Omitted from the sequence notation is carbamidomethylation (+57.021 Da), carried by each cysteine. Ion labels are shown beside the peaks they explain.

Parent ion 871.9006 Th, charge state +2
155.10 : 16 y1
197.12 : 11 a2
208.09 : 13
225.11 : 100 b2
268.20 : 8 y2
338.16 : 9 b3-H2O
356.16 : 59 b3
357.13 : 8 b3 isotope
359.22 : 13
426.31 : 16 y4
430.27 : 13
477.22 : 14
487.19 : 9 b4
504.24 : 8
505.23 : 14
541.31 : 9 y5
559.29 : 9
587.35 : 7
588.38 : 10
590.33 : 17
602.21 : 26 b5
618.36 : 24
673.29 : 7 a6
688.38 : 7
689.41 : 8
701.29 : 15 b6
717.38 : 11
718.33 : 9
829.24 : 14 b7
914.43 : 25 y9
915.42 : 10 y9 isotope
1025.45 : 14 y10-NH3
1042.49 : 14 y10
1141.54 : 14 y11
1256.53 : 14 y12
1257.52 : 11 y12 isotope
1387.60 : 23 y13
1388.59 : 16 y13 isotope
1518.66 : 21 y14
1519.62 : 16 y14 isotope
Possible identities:
* SHMMDVQGSTQDSAIK[Label:13C(6)15N(2)]	firm, 99%
Modified residues: a heavy SILAC label on K16 | Explained intensity: 73% | Bonds covered: 10 of 15 | Precursor neutral mass: 1741.787 Da | Order not fixed by the main ion series: S1-H2, G8-Q11, S13-A14

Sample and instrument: Sample from Homo sapiens. Instrument | Orbitrap Fusion. Fragment tolerance: 0.5 m/z.